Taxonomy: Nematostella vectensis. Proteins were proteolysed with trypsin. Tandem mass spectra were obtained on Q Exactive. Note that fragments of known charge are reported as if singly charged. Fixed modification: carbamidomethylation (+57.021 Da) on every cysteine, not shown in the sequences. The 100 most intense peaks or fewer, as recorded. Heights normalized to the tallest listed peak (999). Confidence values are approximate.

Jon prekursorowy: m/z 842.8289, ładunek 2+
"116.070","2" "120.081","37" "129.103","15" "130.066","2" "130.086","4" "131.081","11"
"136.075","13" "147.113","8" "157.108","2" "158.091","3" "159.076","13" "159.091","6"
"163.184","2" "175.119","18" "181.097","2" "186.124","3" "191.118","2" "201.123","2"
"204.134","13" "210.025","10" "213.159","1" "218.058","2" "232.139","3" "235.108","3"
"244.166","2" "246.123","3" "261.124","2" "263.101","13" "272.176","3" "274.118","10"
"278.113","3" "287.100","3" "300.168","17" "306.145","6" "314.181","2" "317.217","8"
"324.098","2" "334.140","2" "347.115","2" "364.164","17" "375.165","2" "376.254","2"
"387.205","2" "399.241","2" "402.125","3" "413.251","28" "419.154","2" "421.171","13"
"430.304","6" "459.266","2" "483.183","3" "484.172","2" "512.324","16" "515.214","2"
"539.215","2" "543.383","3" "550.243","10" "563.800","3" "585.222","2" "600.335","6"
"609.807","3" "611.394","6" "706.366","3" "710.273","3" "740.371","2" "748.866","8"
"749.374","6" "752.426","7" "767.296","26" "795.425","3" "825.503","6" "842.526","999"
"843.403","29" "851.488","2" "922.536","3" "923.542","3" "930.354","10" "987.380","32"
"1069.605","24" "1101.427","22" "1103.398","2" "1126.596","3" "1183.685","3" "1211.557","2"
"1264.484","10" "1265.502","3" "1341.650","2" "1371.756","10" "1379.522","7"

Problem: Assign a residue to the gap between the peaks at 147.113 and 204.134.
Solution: The interval measures 57.021 and matches glycine (G), residue mass 57.021.

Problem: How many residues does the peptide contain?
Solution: Residues: 14.

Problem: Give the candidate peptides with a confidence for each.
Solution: SAFDYNGYGCWCGK (confidence 99%)

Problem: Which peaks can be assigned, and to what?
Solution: y1 = 147.113, y2 = 204.134, y3 = 364.164, y4 = 550.243, y5 = 710.273, y6 = 767.296, y7 = 930.354, y8 = 987.380, y9 = 1101.427, y10 = 1264.484, y11 = 1379.522, b2 = 159.076, b3 = 306.145, b4 = 421.171, y1-H2O = 129.103, y1-NH3 = 130.086, y2-H2O = 186.124, a2 = 131.081, internal GC = 218.058, internal FD-CO = 235.108, internal FD = 263.101, internal YN = 278.113, internal AFD = 334.140, internal CW = 347.115, imm. F = 120.081, imm. Y = 136.075, imm. W = 159.091

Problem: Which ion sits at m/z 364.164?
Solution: The peak at m/z 364.164 is the ion y3, which here means the last 3 residues (CGK), charge 1+.

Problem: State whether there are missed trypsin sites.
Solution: Missed cleavages: none.

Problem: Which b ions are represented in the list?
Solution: b2, b3 and b4.